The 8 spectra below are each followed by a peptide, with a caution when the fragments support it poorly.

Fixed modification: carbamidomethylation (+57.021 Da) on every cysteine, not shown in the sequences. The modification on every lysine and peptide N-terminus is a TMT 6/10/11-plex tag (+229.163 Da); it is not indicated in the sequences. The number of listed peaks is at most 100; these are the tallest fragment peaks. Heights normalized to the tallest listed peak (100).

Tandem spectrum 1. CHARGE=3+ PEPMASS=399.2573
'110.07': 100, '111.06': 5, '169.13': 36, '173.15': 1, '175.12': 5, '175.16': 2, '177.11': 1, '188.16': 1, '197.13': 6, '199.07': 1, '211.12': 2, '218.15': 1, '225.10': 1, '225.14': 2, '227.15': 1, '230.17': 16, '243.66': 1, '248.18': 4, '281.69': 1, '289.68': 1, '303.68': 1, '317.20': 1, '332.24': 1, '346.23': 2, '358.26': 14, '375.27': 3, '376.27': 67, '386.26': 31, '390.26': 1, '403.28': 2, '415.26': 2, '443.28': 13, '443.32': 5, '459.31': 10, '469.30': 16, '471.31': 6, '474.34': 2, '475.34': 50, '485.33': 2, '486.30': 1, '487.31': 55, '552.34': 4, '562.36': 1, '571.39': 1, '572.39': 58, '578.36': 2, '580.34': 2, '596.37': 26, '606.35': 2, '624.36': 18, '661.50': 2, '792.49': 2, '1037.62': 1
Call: GVTHPVK
Certainty: 85%
Elemental formula: C49[13C]8H96N12[15N]2O13
Calculated monoisotopic mass: 1194.7490 Da
Error: +0.9 ppm
Bond coverage: 5 of 6
From protein: MACPF domain-containing protein (NEMVEDRAFT_v1g196264, A7RF42)
Interpreted peaks: 110.07 imm H; 376.27 y1; 572.39 y3; 487.31 b3; 475.34 y2; 169.13 int PV-28; 386.26 b2; 596.37 a4; 624.36 b4; 469.30 b3-18; 230.17 tag ion; 358.26 a2; 459.31 a3; 197.13 int PV; 606.35 b4-18; 792.49 y5-18; 303.68 b4-18^2

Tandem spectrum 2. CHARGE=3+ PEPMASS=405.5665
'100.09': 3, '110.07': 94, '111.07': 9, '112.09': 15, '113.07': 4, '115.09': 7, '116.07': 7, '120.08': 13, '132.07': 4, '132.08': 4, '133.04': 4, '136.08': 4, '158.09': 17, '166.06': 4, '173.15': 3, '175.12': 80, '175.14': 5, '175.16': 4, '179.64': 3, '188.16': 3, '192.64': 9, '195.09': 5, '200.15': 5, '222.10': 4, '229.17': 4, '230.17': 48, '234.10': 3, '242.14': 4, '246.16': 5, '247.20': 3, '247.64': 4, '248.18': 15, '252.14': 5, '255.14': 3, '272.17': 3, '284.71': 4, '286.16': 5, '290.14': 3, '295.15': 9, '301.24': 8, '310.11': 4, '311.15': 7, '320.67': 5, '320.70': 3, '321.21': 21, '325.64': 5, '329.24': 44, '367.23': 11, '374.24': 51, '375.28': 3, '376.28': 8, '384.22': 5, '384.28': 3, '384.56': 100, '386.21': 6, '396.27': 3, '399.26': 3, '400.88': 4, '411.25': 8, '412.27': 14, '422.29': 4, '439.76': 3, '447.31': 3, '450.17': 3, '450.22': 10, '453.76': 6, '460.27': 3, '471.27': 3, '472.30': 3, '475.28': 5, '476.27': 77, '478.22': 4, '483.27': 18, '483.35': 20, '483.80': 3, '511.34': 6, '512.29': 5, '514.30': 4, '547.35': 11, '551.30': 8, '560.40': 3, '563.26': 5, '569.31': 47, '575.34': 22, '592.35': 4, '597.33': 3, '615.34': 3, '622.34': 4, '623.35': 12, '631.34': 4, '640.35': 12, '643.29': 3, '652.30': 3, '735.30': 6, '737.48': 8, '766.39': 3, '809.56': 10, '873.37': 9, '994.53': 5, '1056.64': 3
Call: VM[Oxidation]VAGTVHR
Certainty: 90%
Elemental formula: C49[13C]4H92N15[15N]O14S
Calculated monoisotopic mass: 1213.6804 Da
Error: -2.3 ppm
Bond coverage: 7 of 8
From protein: Uncharacterized protein (NEMVEDRAFT_v1g92321, A7RT68)
Interpreted peaks: 110.07 imm H; 175.12 y1; 476.27 b2; 230.17 tag ion; 569.31 y5; 329.24 b1; 575.34 b3; 158.09 y1-17; 112.09 imm R-17; 412.27 b2-64; 640.35 y6; 547.35 a3; 295.15 y2-17; 411.25 y3; 551.30 y5-18; 301.24 a1; 511.34 b3-64; 512.29 y4; 622.34 y6-18; 247.64 y4-18^2

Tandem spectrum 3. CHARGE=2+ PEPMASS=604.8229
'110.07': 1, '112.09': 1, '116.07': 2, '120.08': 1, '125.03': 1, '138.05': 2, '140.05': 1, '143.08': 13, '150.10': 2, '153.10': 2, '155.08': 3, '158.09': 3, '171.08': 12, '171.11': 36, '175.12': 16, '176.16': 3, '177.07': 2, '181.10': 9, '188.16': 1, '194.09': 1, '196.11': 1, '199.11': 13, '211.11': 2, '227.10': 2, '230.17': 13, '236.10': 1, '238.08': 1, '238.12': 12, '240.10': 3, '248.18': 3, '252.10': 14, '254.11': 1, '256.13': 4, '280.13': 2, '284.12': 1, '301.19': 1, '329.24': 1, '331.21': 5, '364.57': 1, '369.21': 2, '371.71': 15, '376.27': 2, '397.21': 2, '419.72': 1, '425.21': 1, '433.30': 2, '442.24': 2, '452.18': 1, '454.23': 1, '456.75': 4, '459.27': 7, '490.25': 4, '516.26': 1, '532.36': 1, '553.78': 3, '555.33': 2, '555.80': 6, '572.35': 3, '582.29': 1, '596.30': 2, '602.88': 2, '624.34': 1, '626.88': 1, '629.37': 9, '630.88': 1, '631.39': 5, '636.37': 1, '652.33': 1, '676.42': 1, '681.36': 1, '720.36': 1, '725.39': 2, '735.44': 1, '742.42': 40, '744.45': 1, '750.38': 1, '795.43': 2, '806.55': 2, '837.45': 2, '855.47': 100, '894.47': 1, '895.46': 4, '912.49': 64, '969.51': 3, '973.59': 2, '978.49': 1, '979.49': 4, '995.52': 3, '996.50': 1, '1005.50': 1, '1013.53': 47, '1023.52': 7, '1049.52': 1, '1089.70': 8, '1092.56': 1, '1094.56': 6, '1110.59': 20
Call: no reliable match

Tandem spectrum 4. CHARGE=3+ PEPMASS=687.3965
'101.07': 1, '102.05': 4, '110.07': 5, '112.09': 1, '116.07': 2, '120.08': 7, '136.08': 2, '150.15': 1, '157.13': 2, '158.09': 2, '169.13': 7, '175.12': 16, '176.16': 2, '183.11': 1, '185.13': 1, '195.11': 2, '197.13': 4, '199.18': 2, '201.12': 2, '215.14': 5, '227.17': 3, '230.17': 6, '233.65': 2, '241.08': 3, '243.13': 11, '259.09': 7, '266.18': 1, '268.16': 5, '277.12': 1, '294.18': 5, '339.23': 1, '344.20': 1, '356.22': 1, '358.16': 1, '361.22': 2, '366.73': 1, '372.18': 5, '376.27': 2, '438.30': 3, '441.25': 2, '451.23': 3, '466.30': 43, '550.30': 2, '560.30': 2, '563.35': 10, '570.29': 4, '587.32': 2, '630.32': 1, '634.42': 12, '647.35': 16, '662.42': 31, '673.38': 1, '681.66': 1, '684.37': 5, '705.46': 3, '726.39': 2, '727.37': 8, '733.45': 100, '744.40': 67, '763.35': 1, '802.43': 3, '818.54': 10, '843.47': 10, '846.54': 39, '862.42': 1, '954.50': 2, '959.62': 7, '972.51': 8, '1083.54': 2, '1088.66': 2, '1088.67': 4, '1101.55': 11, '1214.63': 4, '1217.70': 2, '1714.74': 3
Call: unassigned

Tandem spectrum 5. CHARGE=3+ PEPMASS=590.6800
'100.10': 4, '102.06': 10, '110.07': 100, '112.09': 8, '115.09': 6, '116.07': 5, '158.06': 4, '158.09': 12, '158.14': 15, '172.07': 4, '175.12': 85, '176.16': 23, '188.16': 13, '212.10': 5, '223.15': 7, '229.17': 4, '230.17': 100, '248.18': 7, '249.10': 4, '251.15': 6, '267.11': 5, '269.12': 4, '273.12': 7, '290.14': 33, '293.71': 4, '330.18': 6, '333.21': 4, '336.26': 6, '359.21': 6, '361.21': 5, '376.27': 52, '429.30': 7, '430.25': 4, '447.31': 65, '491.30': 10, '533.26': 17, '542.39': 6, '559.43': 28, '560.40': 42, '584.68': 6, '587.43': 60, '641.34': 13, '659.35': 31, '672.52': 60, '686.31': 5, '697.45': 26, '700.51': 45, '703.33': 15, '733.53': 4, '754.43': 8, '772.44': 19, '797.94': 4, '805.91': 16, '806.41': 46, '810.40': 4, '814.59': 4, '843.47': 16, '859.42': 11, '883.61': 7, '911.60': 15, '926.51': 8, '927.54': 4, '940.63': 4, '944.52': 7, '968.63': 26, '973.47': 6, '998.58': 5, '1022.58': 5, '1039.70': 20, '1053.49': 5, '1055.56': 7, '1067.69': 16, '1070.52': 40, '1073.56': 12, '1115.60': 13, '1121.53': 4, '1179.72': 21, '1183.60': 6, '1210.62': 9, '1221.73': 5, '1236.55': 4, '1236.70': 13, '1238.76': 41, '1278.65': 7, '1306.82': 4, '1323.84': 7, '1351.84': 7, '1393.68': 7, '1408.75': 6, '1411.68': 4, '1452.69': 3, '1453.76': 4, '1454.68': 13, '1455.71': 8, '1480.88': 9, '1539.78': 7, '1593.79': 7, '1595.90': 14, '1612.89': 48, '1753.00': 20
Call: KIPNGVNGIEDR
Certainty: 98%
Elemental formula: C71[13C]8H134N20[15N]2O23
Calculated monoisotopic mass: 1769.0201 Da
Error: -1.1 ppm
Bond coverage: 10 of 11
From protein: dihydropyrimidinase (NEMVEDRAFT_v1g161336, A7RPQ7)
Interpreted peaks: 230.17 tag ion; 175.12 y1; 672.52 a2; 587.43 b1; 700.51 b2; 1238.76 b8; 1070.52 y10; 290.14 y2; 559.43 a1; 968.63 b5; 1039.70 a6; 1067.69 b6; 703.33 y6; 911.60 b4; 1595.90 b11; 158.09 y1-17; 859.42 y8; 102.06 imm E; 1480.88 b10; 112.09 imm R-17; 883.61 a4; 1351.84 b9; 1323.84 a9; 273.12 y2-17; 973.47 y9; 584.68 p-18^3; 1183.60 y11; 686.31 y6-17; 1053.49 y10-17; 1221.73 b8-17; 940.63 a5; 269.12 int PNG
Another precursor seems to contribute: EAQTIATEHLAK, charge 3, m/z 590.68; its peaks: 376.27 y1; 430.25 b2; 447.31 y2; 560.40 y3; 659.35 b4; 697.45 y4; 772.44 b5; 843.47 b6; 927.54 y6; 944.52 b7; 998.58 y7; 1073.56 b8; 1210.62 b9

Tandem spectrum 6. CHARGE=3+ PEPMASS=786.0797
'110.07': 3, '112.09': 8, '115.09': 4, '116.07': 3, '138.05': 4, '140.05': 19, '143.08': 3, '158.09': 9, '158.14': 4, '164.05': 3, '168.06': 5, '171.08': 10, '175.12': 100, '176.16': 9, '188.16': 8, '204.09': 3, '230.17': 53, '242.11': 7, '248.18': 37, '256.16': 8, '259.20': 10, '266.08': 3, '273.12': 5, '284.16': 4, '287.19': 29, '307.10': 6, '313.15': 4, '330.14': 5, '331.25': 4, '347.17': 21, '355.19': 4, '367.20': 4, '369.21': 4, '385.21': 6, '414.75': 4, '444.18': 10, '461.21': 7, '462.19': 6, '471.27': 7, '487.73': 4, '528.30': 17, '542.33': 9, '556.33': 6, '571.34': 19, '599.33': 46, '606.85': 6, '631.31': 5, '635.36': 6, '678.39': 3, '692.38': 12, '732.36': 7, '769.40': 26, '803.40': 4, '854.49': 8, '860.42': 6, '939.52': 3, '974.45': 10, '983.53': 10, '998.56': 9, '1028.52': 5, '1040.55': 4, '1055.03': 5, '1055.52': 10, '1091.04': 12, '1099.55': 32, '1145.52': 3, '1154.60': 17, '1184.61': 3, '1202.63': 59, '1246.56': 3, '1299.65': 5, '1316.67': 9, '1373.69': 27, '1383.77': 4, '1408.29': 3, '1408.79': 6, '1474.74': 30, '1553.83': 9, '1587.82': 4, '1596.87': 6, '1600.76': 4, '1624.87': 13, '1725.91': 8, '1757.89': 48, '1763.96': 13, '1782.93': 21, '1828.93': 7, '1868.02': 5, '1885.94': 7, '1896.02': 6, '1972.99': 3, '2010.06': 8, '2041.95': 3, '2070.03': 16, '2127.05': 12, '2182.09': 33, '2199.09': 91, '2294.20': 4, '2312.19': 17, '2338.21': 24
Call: no peptide assigned

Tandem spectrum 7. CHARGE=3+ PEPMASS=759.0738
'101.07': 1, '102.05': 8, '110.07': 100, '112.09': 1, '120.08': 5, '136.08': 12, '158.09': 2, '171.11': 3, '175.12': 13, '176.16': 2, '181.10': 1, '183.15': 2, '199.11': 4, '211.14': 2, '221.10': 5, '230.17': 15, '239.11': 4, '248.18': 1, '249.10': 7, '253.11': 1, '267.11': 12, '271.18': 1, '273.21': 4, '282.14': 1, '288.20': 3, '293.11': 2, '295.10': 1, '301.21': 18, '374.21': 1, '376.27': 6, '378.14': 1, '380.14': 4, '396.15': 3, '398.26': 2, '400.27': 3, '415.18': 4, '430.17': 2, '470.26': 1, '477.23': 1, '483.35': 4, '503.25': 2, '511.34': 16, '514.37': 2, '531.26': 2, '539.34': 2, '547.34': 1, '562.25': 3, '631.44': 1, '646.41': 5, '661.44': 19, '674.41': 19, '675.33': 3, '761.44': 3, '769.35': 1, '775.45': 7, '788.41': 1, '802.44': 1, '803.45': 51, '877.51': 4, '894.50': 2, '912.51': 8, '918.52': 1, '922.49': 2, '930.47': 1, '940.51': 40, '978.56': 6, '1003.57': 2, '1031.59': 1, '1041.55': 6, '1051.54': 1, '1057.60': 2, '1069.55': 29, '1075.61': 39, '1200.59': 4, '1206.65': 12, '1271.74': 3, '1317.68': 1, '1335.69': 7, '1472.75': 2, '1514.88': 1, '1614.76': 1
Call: APIYEHEMPTTDFLIIR
Certainty: 99%
Elemental formula: C102[13C]4H164N23[15N]O29S
Calculated monoisotopic mass: 2274.1921 Da
Error: +3.3 ppm
Bond coverage: 14 of 16
From protein: Transcription initiation factor TFIID subunit 1 (NEMVEDRAFT_v1g178700, A7RJC0)
Interpreted peaks: 110.07 imm H; 803.45 b5; 940.51 b6; 1075.61 y9; 1069.55 b7; 661.44 y5; 674.41 b4; 301.21 b1; 511.34 b3; 230.17 tag ion; 175.12 y1; 1206.65 y10; 267.11 int EH; 136.08 imm Y; 102.05 imm E; 912.51 a6; 249.10 int EH-18; 1335.69 y11; 775.45 a5; 978.56 y8; 1041.55 a7; 120.08 imm F; 646.41 a4; 273.21 a1; 877.51 y7; 1200.59 b8; 415.18 int PTTD; 239.11 int EH-28; 483.35 a3; 199.11 int PT; 171.11 int PT-28; 396.15 int EHE; 675.33 int PTTDFL; 288.20 y2; 562.25 int PTTDF; 1472.75 y12; 922.49 b6-18; 211.14 int PI; 183.15 int PI-28; 398.26 b2; 514.37 y4; 293.11 int YE; 1057.60 y9-18; 503.25 int PIYE; 430.17 int YEH; 158.09 y1-17; 1317.68 y11-18; 1614.76 b12; 271.18 y2-17; 374.21 int PIY; 930.47 y15-18^2; 378.14 int EHE-18; 1051.54 b7-18; 181.10 int PT-18; 769.35 int PIYEHE; 112.09 imm R-17; 477.23 int TDFL

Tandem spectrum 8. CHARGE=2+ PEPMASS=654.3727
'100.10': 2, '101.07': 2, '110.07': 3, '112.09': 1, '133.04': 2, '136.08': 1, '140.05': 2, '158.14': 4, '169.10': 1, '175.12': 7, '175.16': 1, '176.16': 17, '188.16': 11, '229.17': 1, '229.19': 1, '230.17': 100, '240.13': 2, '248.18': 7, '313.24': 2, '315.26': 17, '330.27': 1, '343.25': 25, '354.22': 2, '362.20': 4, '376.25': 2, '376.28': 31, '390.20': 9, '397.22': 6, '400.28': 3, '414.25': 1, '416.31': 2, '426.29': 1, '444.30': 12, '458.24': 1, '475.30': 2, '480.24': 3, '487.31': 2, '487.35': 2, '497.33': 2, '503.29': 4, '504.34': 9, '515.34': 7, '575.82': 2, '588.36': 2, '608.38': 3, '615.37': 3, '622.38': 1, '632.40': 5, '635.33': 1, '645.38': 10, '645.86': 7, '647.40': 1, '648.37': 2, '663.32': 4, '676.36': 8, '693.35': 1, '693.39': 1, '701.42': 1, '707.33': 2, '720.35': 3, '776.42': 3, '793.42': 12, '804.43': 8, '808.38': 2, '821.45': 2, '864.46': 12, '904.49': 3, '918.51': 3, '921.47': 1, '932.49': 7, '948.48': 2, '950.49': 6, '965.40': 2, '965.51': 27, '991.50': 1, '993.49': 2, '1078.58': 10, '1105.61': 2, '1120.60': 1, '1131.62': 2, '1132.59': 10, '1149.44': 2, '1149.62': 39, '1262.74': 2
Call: LGEM[Oxidation]QQK
Certainty: 55%
Interpreted peaks: 376.28 y1; 965.51 y6; 343.25 b1; 315.26 a1; 645.38 p-18^2; 504.34 y2; 804.43 b5; 676.36 b4; 645.86 p-17^2; 932.49 b6; 632.40 y3; 400.28 b2; 904.49 a6; 615.37 y3-17; 648.37 a4; 487.31 y2-17; 948.48 y6-17; 101.07 imm Q; 622.38 p-64^2

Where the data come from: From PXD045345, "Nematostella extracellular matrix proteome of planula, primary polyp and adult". organism=Nematostella vectensis. The proteins were cleaved with trypsin. Analysis was carried out on Q Exactive.